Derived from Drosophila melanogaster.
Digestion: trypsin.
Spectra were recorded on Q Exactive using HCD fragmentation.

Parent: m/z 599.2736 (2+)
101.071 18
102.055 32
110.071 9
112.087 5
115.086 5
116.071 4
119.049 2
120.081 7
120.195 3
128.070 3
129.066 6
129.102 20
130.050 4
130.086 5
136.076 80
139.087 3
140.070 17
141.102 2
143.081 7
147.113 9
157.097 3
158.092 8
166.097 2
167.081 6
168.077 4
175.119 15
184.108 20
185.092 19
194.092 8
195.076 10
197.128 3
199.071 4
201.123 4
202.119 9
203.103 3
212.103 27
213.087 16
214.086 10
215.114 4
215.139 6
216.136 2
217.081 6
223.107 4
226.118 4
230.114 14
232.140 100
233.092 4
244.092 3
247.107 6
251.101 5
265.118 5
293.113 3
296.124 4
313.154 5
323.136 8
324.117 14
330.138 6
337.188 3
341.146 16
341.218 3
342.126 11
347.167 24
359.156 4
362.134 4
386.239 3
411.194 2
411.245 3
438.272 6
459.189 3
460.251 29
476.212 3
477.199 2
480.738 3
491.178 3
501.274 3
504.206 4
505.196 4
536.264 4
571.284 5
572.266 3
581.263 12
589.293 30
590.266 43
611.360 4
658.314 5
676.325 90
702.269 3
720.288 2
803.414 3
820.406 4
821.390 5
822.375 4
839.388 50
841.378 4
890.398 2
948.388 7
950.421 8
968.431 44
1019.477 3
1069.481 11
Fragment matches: 101.07 = a1 | 102.06 = immonium E | 112.09 = immonium R-NH3 | 136.08 = immonium Y | 158.09 = y1-NH3 | 175.12 = y1 | 199.07 = internal SE-H2O | 202.12 = a2 | 212.10 = b2-H2O | 213.09 = b2-NH3 | 215.11 = y2-NH3 | 217.08 = internal SE | 223.11 = internal YS-CO | 230.11 = b2 | 232.14 = y2 | 233.09 = internal YS-H2O | 251.10 = internal YS | 265.12 = internal EY-CO | 293.11 = internal EY | 330.14 = y3-NH3 | 341.15 = b3-H2O | 342.13 = b3-NH3 | 347.17 = y3 | 359.16 = b3 | 411.19 = y7-H2O²⁺ | 460.25 = y4 | 504.21 = b4-H2O | 505.20 = b4-NH3 | 571.28 = y5-H2O | 572.27 = y5-NH3 | 589.29 = y5 | 590.27 = precursor-H2O²⁺ | 658.31 = y6-H2O | 676.33 = y6 | 720.29 = b6-H2O | 839.39 = y7 | 948.39 = b8-H2O | 950.42 = y8-H2O | 968.43 = y8 | 1069.48 = y9
Candidate: QTEYSEIDGR (99%)
Modified residues: none; Theoretical neutral mass: 1196.5309 Da; Precursor mass error: +1.4 ppm; Backbone bonds with an ion: 9 of 9; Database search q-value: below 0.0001; From protein: Lamin Dm0 (Lam, P08928); Species: Drosophila melanogaster